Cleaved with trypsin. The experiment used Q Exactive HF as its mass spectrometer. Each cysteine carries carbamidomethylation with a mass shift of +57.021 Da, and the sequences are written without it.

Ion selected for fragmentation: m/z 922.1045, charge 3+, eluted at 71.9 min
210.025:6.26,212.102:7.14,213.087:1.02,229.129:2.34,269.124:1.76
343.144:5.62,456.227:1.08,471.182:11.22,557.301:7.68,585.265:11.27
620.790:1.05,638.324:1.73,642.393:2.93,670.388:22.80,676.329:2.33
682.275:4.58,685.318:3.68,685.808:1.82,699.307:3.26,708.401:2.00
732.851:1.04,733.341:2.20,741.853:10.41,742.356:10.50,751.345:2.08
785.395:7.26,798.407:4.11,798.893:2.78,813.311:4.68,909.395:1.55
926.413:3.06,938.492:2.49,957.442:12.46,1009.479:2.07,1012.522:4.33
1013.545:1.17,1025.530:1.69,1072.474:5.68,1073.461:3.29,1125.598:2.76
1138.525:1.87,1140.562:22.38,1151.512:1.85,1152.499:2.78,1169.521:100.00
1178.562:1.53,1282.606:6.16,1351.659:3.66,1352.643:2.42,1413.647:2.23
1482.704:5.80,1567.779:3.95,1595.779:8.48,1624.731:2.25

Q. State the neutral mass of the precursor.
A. By the relation M = (m/z − 1.00728) × 3, M is 2763.292 Da.

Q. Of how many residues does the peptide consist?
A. Residues: 25.

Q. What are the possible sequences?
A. GRTLEIPGNSDPNMIPDGDFNSYVR
Certainty: 99%

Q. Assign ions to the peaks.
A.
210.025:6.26 ?,212.102:7.14 int. PN,213.087:1.02 int. DP,229.129:2.34 ?,269.124:1.76 int. PGN
343.144:5.62 int. PNM,456.227:1.08 int. PNMI,471.182:11.22 int. PGNSD,557.301:7.68 b5,585.265:11.27 y10++
620.790:1.05 ?,638.324:1.73 y5,642.393:2.93 a6,670.388:22.80 b6,676.329:2.33 b13++
682.275:4.58 ?,685.318:3.68 ?,685.808:1.82 ?,699.307:3.26 ?,708.401:2.00 ?
732.851:1.04 b14-H2O++,733.341:2.20 b14-NH3++,741.853:10.41 b14++,742.356:10.50 b14++ 13C,751.345:2.08 ?
785.395:7.26 y6,798.407:4.11 ?,798.893:2.78 ?,813.311:4.68 ?,909.395:1.55 ?
926.413:3.06 ?,938.492:2.49 ?,957.442:12.46 y8,1009.479:2.07 ?,1012.522:4.33 ?
1013.545:1.17 ?,1025.530:1.69 b10,1072.474:5.68 y9,1073.461:3.29 ?,1125.598:2.76 ?
1138.525:1.87 ?,1140.562:22.38 b11,1151.512:1.85 y10-H2O,1152.499:2.78 y10-NH3,1169.521:100.00 y10
1178.562:1.53 ?,1282.606:6.16 y11,1351.659:3.66 b13,1352.643:2.42 ?,1413.647:2.23 y12
1482.704:5.80 b14,1567.779:3.95 a15,1595.779:8.48 b15,1624.731:2.25 y14

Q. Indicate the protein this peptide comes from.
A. Complement C4-A (C4A, P0C0L4), residues 955 to 979 (shared; other genes: 1).

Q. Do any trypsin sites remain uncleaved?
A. 1 left uncut: after R2.